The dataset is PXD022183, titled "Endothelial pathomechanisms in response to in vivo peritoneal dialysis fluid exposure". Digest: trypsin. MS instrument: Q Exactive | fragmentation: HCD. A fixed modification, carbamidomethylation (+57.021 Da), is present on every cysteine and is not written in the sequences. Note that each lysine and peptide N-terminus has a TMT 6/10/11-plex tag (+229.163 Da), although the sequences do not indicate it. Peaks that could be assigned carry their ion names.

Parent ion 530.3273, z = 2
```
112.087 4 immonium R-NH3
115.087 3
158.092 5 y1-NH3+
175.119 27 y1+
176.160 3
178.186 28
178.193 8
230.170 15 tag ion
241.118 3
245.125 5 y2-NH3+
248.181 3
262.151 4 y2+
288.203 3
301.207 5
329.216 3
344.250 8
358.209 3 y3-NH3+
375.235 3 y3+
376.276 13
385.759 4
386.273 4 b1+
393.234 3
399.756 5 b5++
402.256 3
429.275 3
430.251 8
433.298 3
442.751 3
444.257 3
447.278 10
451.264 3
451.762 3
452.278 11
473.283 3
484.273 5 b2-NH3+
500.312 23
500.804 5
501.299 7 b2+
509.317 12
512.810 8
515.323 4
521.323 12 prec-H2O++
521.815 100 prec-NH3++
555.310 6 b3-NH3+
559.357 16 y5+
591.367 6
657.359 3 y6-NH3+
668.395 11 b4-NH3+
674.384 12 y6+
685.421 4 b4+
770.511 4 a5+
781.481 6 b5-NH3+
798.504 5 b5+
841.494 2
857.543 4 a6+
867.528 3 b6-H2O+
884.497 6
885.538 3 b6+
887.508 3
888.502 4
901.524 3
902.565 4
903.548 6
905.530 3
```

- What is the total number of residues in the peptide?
  It has 7 residues.

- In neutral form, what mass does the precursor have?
  It comes to 1058.640 Da, via (m/z − 1.00728) × 2.

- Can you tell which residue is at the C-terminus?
  Arginine (R)

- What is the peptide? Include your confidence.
    RDALLSR [0.98]